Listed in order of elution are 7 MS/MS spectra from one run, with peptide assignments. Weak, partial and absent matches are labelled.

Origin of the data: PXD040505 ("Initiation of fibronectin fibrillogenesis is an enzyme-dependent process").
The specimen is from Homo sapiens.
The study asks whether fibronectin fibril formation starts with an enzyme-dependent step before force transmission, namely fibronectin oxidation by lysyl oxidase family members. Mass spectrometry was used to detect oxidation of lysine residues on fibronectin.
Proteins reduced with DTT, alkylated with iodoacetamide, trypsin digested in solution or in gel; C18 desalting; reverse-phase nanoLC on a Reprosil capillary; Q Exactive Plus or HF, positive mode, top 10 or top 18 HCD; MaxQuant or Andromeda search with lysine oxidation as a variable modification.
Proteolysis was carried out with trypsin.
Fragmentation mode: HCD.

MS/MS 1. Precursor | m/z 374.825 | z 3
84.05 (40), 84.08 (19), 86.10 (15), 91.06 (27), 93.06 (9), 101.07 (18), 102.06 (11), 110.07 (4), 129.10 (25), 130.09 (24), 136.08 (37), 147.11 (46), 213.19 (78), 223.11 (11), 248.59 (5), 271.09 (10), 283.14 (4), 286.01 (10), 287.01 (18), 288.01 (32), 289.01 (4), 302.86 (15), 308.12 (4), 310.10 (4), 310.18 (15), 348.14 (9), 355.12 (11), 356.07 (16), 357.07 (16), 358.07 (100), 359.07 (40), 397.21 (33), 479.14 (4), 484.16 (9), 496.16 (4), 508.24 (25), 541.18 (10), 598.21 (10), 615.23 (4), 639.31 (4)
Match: [+57.0215]-C[+57.0215]HEGGQSYK
Match probability: 0.60
Could also be: C[+57.0215]H[+57.0215]EGGQSYK (confidence 0.15)
Positional isomers that this scan does not fully resolve.
Peak identities, taking the likeliest candidate: [(147.11, "y1"), (310.18, "y2"), (397.21, "y3"), (639.31, "y6"), (355.12, "b2"), (484.16, "b3"), (541.18, "b4"), (271.09, "b4^2+"), (598.21, "b5"), (129.10, "y1-H2O"), (130.09, "y1-NH3"), (508.24, "y4-NH3"), (283.14, "y5-NH3^2+"), (84.05, "Imm-E-H2O"), (84.08, "Imm-K-NH3"), (101.07, "Imm-Q"), (102.06, "Imm-E"), (110.07, "Imm-H"), (136.08, "Imm-Y")]

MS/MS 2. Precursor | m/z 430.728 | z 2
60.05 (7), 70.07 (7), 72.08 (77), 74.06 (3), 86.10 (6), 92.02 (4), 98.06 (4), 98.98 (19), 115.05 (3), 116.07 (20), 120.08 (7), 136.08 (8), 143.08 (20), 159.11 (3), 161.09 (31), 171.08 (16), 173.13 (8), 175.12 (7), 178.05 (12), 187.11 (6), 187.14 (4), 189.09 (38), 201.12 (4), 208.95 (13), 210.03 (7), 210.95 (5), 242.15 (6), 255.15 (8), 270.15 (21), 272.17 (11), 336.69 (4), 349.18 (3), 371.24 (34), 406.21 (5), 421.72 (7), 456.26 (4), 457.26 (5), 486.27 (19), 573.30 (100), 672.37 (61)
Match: STVSDVPR
Match probability: 0.99
Monoisotopic mass: 859.4399 Da
Peak identities: [(175.12, "y1"), (272.17, "y2"), (371.24, "y3"), (486.27, "y4"), (573.30, "y5"), (672.37, "y6"), (336.69, "y6^2+"), (189.09, "b2"), (255.15, "y2-NH3"), (171.08, "b2-H2O"), (270.15, "b3-H2O"), (60.05, "a1"), (161.09, "a2"), (421.72, "precursor-H2O^2+"), (159.11, "VS-CO internal"), (173.13, "TV-CO internal"), (187.11, "VS internal"), (201.12, "TV internal"), (70.07, "Imm-P"), (72.08, "Imm-V"), (74.06, "Imm-T")]

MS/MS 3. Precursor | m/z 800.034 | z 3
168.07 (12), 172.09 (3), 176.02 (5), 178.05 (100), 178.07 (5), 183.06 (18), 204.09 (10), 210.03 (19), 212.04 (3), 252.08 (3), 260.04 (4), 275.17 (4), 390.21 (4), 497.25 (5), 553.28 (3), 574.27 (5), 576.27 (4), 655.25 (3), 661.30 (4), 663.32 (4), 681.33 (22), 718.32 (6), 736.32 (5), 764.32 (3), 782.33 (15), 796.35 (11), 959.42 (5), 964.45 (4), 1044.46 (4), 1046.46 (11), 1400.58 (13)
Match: RPGGEPSPEGTTGQSYN[+0.9840]QYSQR with an M+1 precursor
Match probability: 0.90
Monoisotopic mass: 2396.0629 Da
Peak identities: [(390.21, "y3"), (553.28, "y4"), (796.35, "y6"), (959.42, "y7"), (1046.46, "y8"), (497.25, "b5"), (681.33, "b7"), (964.45, "b10"), (663.32, "b7-H2O")]

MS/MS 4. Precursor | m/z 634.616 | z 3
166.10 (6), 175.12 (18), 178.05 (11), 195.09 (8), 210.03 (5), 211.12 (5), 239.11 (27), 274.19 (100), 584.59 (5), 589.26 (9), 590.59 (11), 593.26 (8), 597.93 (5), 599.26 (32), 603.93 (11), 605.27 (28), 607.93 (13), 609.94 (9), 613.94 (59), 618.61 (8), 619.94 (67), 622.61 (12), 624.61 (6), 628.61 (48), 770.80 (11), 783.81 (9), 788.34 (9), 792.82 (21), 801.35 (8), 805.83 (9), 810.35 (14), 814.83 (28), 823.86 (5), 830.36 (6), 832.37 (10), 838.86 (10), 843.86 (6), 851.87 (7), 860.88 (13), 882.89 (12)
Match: no peptide assigned

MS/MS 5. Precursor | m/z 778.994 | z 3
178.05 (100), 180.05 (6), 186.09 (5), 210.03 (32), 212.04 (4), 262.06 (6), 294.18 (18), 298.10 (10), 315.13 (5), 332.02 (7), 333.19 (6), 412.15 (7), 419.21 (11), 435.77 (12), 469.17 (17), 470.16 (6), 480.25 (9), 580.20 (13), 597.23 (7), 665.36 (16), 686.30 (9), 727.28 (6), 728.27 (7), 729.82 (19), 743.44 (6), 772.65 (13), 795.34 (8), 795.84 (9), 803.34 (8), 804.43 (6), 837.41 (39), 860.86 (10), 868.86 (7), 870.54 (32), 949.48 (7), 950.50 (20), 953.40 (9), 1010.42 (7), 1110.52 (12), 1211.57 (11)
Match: QGENGQMMSC[+57.0215]TC[+57.0215]LGN[+0.9840]GKGEFK with an M+1 precursor
Match probability: 0.90
Monoisotopic mass: 2332.9545 Da
Peak identities: [(294.18, "y2"), (480.25, "y4"), (665.36, "y6"), (333.19, "y6^2+"), (837.41, "y8"), (419.21, "y8^2+"), (950.50, "y9"), (1110.52, "y10"), (1211.57, "y11"), (686.30, "y12^2+"), (729.82, "y13^2+"), (795.34, "y14^2+"), (860.86, "y15^2+"), (953.40, "y17^2+"), (1010.42, "y18^2+"), (186.09, "b2"), (315.13, "b3"), (298.10, "b3-NH3"), (412.15, "b4-NH3"), (469.17, "b5-NH3"), (597.23, "b6-NH3"), (727.28, "b7-H2O"), (728.27, "b7-NH3"), (772.65, "precursor-H2O^3+"), (795.84, "y14^2+ isotope")]

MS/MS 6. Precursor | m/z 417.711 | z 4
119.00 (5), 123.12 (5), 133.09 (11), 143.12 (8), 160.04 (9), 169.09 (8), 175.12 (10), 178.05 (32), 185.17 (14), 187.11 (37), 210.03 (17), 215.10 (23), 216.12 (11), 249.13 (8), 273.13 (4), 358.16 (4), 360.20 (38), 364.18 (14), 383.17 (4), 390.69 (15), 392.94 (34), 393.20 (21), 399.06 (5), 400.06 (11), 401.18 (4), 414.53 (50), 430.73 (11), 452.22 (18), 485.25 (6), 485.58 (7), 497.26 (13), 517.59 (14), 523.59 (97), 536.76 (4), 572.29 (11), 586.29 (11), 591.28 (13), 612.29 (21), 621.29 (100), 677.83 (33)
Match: VDVIPVNLPGEHGQR plus a calcium ion in place of two protons (+37.947 Da), site not determined
Match probability: 0.90
Peak identities: [(175.12, "y1"), (360.20, "y3"), (497.26, "y4"), (249.13, "y4^2+"), (621.29, "y11^2+"), (414.53, "y11^3+"), (677.83, "y12^2+"), (452.22, "y12^3+"), (485.25, "y13^3+"), (523.59, "y14^3+"), (392.94, "y14^4+"), (215.10, "b2"), (612.29, "y11-H2O^2+"), (187.11, "a2"), (393.20, "y14^4+ isotope"), (485.58, "y13^3+ isotope")]

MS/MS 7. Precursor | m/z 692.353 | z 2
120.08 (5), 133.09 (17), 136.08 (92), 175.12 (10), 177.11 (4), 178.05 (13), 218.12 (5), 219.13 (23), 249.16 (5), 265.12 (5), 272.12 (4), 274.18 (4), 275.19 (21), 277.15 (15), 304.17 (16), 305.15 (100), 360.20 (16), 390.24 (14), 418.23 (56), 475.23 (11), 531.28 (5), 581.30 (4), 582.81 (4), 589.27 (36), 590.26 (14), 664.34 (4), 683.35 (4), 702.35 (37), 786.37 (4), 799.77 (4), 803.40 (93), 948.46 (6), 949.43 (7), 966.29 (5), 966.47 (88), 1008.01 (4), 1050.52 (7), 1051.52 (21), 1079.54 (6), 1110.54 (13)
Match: [+27.9949]-IYLYTLNDNAR
Match probability: 0.90
Monoisotopic mass: 1382.6830 Da
Peak identities: [(175.12, "y1"), (360.20, "y3"), (475.23, "y4"), (589.27, "y5"), (702.35, "y6"), (803.40, "y7"), (966.47, "y8"), (1079.54, "y9"), (305.15, "b2"), (418.23, "b3"), (581.30, "b4"), (786.37, "y7-NH3"), (948.46, "y8-H2O"), (949.43, "y8-NH3"), (531.28, "y9-H2O^2+"), (664.34, "b5-H2O"), (277.15, "a2"), (390.24, "a3"), (683.35, "precursor-H2O^2+"), (265.12, "YT internal"), (136.08, "Imm-Y")]